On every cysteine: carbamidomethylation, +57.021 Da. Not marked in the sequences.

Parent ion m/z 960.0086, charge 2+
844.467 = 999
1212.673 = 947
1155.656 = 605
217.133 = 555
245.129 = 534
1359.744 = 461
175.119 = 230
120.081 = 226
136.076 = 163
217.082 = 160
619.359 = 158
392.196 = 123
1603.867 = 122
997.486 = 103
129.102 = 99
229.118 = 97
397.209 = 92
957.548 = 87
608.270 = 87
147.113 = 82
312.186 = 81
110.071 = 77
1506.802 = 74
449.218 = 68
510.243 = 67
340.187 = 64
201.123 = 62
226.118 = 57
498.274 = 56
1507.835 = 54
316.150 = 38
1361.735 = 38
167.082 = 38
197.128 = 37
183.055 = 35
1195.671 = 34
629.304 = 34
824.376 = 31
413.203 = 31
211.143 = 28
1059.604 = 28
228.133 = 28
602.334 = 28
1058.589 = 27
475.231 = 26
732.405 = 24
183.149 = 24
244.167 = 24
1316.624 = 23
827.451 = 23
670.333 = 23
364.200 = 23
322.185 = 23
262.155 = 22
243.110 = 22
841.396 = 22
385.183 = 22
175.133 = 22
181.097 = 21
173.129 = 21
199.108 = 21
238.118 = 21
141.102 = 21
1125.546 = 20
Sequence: TDVPFFGPTLPQPSIFR
Est. probability: 0.99
Formula: C92H135N21O24 | Calculated mass: 1917.9989 Da | Precursor mass error: +2.0 ppm | Share of listed intensity explained: 77% | Observed mass: 1918.003 Da | Residues the ladder does not order: T1-D2, P11-Q12, P13-I15
What each peak is:
y(1): 175.119
y(2): 322.185
y(5): 619.359
y(7): 844.467
y(8): 957.548
y(9): 1058.589
y(10): 1155.656
y(11): 1212.673
y(12): 1359.744
y(13): 1506.802
y(14): 1603.867
b(2): 217.082
b(3): 316.150
b(4): 413.203
y(5)-17: 602.334
internal SI-28: 173.129
internal PT-18: 181.097
internal LP-28: 183.149
internal VP: 197.128
internal PT: 199.108
internal SI: 201.123
internal LP: 211.143
internal PF-28: 217.133
internal PQ: 226.118
internal PF: 245.129
internal PFF: 392.196
internal PFFG: 449.218
imm(F): 120.081

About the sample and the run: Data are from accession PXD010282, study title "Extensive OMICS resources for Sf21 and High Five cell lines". Organisms in this study: Spodoptera frugiperda and Trichoplusia ni. Experimental condition: strain: Sf21; material: cells; extract: tryptic peptides, high pH reversed-phase prefractionated; method: MaxQuant Andromeda peak list, HCD FTMS. Proteolysis: trypsin. Processing: isotope clusters collapsed and converted to charge 1; other peaks left as measured.